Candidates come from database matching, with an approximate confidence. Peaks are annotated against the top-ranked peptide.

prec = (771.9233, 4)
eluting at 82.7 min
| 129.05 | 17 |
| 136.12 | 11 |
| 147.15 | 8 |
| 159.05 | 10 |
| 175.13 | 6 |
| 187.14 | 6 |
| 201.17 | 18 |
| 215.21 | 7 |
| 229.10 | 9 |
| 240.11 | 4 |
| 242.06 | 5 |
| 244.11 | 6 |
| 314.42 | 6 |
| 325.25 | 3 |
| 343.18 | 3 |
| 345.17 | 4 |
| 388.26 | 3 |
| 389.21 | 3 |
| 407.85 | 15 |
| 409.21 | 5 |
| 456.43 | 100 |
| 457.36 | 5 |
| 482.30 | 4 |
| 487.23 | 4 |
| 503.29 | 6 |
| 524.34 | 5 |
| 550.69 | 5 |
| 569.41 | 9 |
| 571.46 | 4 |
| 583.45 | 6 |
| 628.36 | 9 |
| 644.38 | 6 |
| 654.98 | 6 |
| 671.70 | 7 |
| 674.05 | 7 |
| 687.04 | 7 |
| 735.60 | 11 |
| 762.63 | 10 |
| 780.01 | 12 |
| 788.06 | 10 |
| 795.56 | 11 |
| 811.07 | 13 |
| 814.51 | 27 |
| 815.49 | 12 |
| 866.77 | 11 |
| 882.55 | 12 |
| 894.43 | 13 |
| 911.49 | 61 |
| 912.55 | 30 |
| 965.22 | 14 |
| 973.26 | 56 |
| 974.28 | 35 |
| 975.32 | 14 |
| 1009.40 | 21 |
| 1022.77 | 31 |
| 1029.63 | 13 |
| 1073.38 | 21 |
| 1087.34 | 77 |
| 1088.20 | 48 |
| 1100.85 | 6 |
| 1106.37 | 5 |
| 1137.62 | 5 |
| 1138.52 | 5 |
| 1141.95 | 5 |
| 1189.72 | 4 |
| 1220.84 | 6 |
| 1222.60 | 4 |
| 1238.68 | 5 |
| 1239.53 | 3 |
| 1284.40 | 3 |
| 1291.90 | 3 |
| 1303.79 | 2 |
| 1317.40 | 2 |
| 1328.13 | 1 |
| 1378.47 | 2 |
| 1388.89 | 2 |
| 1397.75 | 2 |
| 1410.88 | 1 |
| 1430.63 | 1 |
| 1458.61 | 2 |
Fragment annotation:
ion	m/z
y1-H2O	129.05
y1	147.15
a2	201.17
b2	229.10
y3	388.26
y7 2+	407.85
y8 2+	456.43
b4	482.30
y4	503.29
b10 2+	569.41
b7	795.56
y7	814.51
y7 isotope	815.49
y15 2+	866.77
b8	894.43
y8	911.49
y8 isotope	912.55
y17-H2O 2+	965.22
b17 2+	973.26
b18 2+	1022.77
y18-H2O 2+	1029.63
b19 2+	1087.34
b10	1137.62
b11	1238.68
b11 isotope	1239.53
Assignment: DLPRPSEVNETILRPLNVEPPLTDLQK selected as M+1
Est. probability: 75%
Competing matches: DLPRPSEVN[Deamidated]ETILRPLNVEPPLTDLQK (prob. 10%)
The 1 Da shift has two readings: isotope or deamidation.
Protein match: Cell division cycle 5-like protein (Cdc5l, Q6A068); Species: Mus musculus; Precursor neutral mass: 3083.664 Da (M+1 peak)

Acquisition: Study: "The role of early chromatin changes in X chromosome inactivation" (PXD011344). The biological material was derived from Mus musculus. Recorded for this sample: strain: TX1072 female embryonic stem cell line or derived clone; material: embryonic stem cell nuclear extract; extract: anti-FLAG immunoprecipitation, on-bead digest. The proteins were cleaved with trypsin. Fragment spectra were generated by HCD and measured on Orbitrap Fusion. The fragment scans are low resolution (about ±0.5 m/z).